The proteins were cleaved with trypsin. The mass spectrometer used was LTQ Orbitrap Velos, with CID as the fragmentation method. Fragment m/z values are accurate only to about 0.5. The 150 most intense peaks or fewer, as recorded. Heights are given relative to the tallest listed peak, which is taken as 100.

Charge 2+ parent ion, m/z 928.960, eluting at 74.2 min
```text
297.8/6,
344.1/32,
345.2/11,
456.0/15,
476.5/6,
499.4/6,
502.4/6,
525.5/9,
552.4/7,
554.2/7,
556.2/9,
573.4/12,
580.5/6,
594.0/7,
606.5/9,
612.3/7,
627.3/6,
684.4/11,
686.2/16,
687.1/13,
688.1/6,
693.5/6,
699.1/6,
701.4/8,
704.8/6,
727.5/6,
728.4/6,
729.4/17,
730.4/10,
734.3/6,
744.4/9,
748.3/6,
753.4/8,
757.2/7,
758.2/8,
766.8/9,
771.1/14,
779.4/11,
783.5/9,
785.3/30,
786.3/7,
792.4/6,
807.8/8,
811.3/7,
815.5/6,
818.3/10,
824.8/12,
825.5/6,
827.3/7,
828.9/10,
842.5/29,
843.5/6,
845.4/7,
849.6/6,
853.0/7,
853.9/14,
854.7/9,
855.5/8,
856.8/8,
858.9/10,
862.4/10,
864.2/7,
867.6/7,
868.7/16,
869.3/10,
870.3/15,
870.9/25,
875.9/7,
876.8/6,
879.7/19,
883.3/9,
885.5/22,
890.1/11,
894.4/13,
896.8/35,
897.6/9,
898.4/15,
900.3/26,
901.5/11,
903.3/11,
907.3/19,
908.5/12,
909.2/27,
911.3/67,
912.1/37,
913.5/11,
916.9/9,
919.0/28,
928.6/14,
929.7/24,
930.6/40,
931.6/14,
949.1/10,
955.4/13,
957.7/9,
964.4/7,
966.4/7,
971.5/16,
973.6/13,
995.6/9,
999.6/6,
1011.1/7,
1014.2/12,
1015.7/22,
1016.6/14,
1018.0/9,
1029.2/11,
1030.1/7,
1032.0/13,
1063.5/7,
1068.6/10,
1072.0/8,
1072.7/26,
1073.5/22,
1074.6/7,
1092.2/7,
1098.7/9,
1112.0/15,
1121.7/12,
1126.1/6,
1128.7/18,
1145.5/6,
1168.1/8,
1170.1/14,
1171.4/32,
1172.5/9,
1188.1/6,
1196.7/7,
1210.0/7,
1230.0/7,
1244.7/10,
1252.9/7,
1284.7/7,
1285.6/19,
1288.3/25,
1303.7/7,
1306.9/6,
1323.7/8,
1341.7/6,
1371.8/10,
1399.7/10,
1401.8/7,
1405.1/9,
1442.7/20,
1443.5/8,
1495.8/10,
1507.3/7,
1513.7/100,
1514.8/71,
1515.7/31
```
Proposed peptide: KDVDDLVDDIKDAAPEV
Confidence: very strong
Other candidates: none
Theoretical neutral mass: 1855.9051 Da | Intensity explained: 30% | Cleavages seen: 11 of 16 | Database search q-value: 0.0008 | Measured neutral mass: 1855.905 Da
Peak labels:
m/z 344.1: y3
m/z 556.2: b5-NH3
m/z 573.4: b5
m/z 686.2: b6
m/z 729.4: y7
m/z 730.4: y7 M+1
m/z 785.3: b7
m/z 786.3: b7 M+1
m/z 825.5: y8-NH3
m/z 842.5: y8
m/z 843.5: y8 M+1
m/z 900.3: b8
m/z 901.5: b8 M+1
m/z 957.7: y9
m/z 1072.7: y10
m/z 1073.5: y10 M+1
m/z 1128.7: b10
m/z 1171.4: y11
m/z 1172.5: y11 M+1
m/z 1284.7: y12
m/z 1371.8: b12
m/z 1399.7: y13
m/z 1442.7: b13
m/z 1495.8: b14-H2O
m/z 1513.7: b14
m/z 1514.8: y14
m/z 1515.7: y14 M+1